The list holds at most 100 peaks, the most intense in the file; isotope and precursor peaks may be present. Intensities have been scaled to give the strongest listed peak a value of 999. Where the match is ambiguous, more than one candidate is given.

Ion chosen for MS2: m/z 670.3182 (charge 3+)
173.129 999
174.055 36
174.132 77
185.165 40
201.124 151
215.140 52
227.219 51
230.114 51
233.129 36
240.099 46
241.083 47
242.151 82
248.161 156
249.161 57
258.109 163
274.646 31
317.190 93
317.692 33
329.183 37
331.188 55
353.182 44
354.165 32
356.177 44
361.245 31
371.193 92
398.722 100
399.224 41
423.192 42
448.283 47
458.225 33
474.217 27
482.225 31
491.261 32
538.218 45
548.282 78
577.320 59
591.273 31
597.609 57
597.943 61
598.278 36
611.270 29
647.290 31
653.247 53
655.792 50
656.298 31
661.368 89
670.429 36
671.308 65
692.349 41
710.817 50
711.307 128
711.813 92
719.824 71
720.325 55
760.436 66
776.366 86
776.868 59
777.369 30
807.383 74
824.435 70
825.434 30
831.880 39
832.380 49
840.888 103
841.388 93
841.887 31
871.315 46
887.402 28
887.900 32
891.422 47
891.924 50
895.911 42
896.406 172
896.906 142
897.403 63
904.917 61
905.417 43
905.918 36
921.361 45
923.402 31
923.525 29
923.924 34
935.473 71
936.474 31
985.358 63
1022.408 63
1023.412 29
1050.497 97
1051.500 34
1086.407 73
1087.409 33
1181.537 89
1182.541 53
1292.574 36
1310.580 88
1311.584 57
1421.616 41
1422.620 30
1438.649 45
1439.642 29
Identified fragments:
m/z 248.16: y2 +TK
m/z 361.25: y3 +L
m/z 448.28: y4 +S
m/z 577.32: y5 +E
m/z 692.35: y6 +D
m/z 807.38: y7 +D
m/z 935.47: y8 +K
m/z 1050.50: y9 +D
m/z 1181.54: y10 +M
m/z 591.27: y10^2+
m/z 1310.58: y11 +E
m/z 655.79: y11^2+
m/z 1438.65: y12 +Q
m/z 719.82: y12^2+
m/z 776.37: y13^2+ +I
m/z 840.89: y14^2+ +E
m/z 904.92: y15^2+ +Q
m/z 201.12: b2 +SL
m/z 329.18: b3 +Q
m/z 458.23: b4 +E
m/z 1292.57: y11-H2O
m/z 1421.62: y12-NH3
m/z 710.82: y12-H2O^2+
m/z 711.31: y12-NH3^2+
m/z 831.88: y14-H2O^2+
m/z 832.38: y14-NH3^2+
m/z 895.91: y15-H2O^2+
m/z 896.41: y15-NH3^2+
m/z 923.40: b16-NH3^2+
m/z 173.13: a2
m/z 215.14: internal-LT
m/z 230.11: internal-QE-CO
m/z 240.10: internal-QE-H2O
m/z 242.15: internal-LQ
m/z 258.11: internal-QE
m/z 353.18: internal-LQE-H2O
m/z 371.19: internal-LQE
m/z 174.13: a2 isotope
m/z 656.30: y11^2+ isotope
m/z 711.81: y12-NH3^2+ isotope
m/z 720.33: y12^2+ isotope
m/z 776.87: y13^2+ isotope
m/z 777.37: y13^2+ 2nd isotope
m/z 841.39: y14^2+ isotope
m/z 841.89: y14^2+ 2nd isotope
m/z 896.91: y15-NH3^2+ isotope
m/z 897.40: y15-NH3^2+ 2nd isotope
m/z 905.42: y15^2+ isotope
m/z 905.92: y15^2+ 2nd isotope
m/z 936.47: y8 isotope
m/z 1051.50: y9 isotope
m/z 1182.54: y10 isotope
m/z 1311.58: y11 isotope
m/z 1422.62: y12-NH3 isotope
m/z 1439.64: y12 isotope
Call: SLQEIQEMDKDDESLTK
Match probability: 99%
Molecular formula: C82H137N21O35S; Theoretical neutral mass: 2007.9307 Da; Precursor mass error: +1.0 ppm; Bond coverage: 14 of 16; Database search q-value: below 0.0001; Organism: Danio rerio; Measured neutral mass: 2007.933 Da; Residues whose order the peaks leave open: S1-L2, T16-K17

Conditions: The biological source of the sample is Danio rerio. Digestion protease: trypsin. The fragmentation method was HCD.